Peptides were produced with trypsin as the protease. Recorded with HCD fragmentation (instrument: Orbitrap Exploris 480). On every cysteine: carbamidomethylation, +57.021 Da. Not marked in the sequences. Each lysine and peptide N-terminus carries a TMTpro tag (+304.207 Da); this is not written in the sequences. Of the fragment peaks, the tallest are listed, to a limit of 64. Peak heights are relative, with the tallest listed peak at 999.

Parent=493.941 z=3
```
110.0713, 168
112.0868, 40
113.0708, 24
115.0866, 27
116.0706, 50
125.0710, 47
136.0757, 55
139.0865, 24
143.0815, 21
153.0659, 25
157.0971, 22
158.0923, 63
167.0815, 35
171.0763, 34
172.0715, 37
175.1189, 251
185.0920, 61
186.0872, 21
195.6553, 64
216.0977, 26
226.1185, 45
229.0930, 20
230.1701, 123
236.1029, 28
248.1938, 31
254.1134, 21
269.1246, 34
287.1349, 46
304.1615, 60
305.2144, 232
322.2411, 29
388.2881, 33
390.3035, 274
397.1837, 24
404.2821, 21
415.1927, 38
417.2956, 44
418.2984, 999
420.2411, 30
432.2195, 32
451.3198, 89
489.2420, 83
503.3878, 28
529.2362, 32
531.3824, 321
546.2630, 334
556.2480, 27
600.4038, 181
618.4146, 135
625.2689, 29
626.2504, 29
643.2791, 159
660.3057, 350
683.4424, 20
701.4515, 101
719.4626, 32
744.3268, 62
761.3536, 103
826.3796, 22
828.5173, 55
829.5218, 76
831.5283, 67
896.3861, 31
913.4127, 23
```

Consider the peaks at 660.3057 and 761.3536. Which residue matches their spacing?
Difference 101.0479, in line with threonine (T) (residue mass 101.0477).

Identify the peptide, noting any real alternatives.
IISTTNGGQER [near certain]

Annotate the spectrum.
b1 418.2984, y6 660.3057, y5 546.2630, b2 531.3824, a1 390.3035, y1 175.1189, whole tag 305.2144, b3-H2O 600.4038, y6-NH3 643.2791, b3 618.4146, y7 761.3536, b4-H2O 701.4515, y4 489.2420, y1-NH3 158.0923, y7-NH3 744.3268, y2 304.1615, y2-NH3 287.1349, imm. R-NH3 112.0868, y3-NH3 415.1927, internal NG 172.0715, b4 719.4626, y3 432.2195, y5-NH3 529.2362, a2 503.3878, internal TN 216.0977, internal GQ 186.0872, internal NGG 229.0930